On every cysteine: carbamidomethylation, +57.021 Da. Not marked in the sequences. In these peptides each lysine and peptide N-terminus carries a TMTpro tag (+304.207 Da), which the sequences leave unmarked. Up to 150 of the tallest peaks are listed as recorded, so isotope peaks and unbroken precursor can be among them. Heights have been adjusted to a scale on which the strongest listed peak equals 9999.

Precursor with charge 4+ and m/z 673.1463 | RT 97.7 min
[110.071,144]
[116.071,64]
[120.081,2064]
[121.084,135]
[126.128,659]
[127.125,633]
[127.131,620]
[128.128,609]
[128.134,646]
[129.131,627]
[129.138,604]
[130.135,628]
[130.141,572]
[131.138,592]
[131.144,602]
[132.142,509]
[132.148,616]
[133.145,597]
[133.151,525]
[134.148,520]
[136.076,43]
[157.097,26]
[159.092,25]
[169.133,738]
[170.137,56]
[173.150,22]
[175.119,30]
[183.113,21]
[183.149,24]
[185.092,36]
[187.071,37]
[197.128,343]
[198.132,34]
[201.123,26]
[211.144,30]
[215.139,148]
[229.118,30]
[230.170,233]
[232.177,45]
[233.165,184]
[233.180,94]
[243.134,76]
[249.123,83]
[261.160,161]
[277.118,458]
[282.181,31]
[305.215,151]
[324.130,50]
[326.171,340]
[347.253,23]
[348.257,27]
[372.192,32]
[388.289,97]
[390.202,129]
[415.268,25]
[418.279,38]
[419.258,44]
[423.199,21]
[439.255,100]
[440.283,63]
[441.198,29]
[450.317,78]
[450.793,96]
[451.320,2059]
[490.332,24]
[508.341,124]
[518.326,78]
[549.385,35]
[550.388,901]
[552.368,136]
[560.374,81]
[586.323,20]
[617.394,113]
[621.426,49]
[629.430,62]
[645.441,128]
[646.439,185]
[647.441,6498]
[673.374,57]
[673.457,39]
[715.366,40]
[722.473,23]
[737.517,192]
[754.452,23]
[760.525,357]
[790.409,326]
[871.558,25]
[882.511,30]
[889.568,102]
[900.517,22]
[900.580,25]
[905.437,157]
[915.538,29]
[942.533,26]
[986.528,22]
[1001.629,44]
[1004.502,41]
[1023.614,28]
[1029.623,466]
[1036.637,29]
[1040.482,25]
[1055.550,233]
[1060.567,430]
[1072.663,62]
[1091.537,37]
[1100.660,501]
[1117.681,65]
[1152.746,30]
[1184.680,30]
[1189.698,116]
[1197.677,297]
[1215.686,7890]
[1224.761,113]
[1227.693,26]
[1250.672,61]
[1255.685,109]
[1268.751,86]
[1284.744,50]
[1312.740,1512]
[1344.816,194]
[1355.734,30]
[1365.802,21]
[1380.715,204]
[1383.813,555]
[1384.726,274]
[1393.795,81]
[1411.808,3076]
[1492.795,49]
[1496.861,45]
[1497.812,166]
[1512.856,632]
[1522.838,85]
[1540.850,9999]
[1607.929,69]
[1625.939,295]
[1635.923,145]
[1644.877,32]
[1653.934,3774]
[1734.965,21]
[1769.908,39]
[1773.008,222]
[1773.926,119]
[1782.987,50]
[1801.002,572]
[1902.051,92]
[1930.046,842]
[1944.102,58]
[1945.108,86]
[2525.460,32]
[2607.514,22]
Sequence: KYEADPVELFEIPVK
Chance of being right: 0.99
Formula: C108[13C]21H204N20[15N]6O34
Monoisotopic mass: 2688.5560 Da
Error: +0.0 ppm
Bonds covered: 14 of 14
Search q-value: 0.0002
Order not shown by the fragments: none
What each peak is: y1+ (451.32) | y2+ (550.39) | y3+ (647.44) | y4+ (760.53) | y5+ (889.57) | y6+ (1036.64) | b1+ (737.52) | b2+ (900.58) | b2++ (450.79) | b3+ (1029.62) | b4+ (1100.66) | b5+ (1215.69) | b6+ (1312.74) | b7+ (1411.81) | b8+ (1540.85) | b9+ (1653.93) | b10+ (1801.00) | b11+ (1930.05) | y3-H2O+ (629.43) | y5-H2O+ (871.56) | b5-H2O+ (1197.68) | b7-H2O+ (1393.80) | b8-H2O+ (1522.84) | b9-H2O+ (1635.92) | b10-H2O+ (1782.99) | a3+ (1001.63) | a4+ (1072.66) | a6+ (1284.74) | a7+ (1383.81) | a8+ (1512.86) | a9+ (1625.94) | a10+ (1773.01) | a11+ (1902.05) | int PV-CO (169.13) | int IP-CO (183.15) | int AD (187.07) | int PV (197.13) | int VE-CO (201.12) | int IP (211.14) | int EL-CO (215.14) | int VE (229.12) | int LF-CO (233.17) | int EL (243.13) | int FE-CO (249.12) | int LF (261.16) | int FE (277.12) | int PVE (326.17) | int ELF-H2O (372.19) | int ELF (390.20) | int PVEL (439.26) | int DPVE (441.20) | int PVELF (586.32) | int PVELFE (715.37) | imm F (120.08) | imm Y (136.08) | whole tag (305.22) | reporter ion (126.13) | reporter ion (127.13) | reporter ion (127.13) | reporter ion (128.13) | reporter ion (128.13) | reporter ion (129.13) | reporter ion (129.14) | reporter ion (130.14) | reporter ion (130.14) | reporter ion (131.14) | reporter ion (131.14) | reporter ion (132.14) | reporter ion (132.15) | reporter ion (133.15) | reporter ion (133.15) | reporter ion (134.15) | imm F 13C (121.08) | int PV-CO 13C (170.14) | int PV 13C (198.13)

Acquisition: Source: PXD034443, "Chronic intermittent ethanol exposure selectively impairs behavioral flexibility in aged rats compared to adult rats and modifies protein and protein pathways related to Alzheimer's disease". Biological source: Rattus norvegicus. Experimental condition: material: hippocampus; time: young adult (8 weeks old at start); tmt mix: ethanol gavage and water gavage rats; fraction: 5. Protease for the digest: trypsin. Acquisition instrument: Q Exactive HF.